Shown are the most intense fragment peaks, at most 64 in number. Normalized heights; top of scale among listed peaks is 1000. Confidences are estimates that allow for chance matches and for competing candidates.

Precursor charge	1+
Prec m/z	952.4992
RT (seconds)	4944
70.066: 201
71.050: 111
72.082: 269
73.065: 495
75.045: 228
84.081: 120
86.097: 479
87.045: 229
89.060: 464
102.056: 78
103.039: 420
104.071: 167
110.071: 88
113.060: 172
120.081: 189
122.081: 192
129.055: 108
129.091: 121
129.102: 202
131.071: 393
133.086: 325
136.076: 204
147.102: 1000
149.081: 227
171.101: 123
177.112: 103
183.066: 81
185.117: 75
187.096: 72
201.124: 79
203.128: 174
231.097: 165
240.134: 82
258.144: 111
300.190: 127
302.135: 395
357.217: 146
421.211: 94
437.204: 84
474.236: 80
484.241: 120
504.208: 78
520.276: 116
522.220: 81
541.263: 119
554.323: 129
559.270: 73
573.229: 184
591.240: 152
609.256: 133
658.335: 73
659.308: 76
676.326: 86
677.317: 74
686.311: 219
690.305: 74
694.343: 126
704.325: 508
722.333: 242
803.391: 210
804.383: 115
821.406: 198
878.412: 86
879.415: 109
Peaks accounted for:
- 704.325: b7-H2O
- 86.097: L/I immonium
- 302.135: b3
- 72.082: V immonium
- 722.333: b7
- 803.391: b8-H2O
- 136.076: Y immonium
- 821.406: b8
- 231.097: b2
- 591.240: b6-H2O
- 609.256: b6
- 300.190: int(SLV)
- 694.343: a7
- 258.144: int(GSL)
- 421.211: int(YGSL)
- 240.134: int(GSL-H2O)
- 522.220: b5
- 102.056: E immonium
- 504.208: b5-H2O
Ranking:
1. TEAYGSLVL, 99%
Modified residues: none
Molecular formula: C43H69N9O15
Calculated mass: 951.4913 Da
Precursor mass error: +0.6 ppm
Matched intensity: 31%
Cleavages seen: 6 of 8
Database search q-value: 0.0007
Protein match: Leucine-rich repeat-containing protein 42 (LRRC42, Q9Y546)
Location: 142-150
Neutral mass: 951.492 Da
Residues whose order the peaks leave open: T1-E2, Y4-G5

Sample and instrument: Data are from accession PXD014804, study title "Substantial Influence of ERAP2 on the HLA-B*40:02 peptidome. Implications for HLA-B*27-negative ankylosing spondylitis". The sample is from Homo sapiens. Digestion enzyme: none used. Acquisition details: instrument Q Exactive, fragmentation HCD.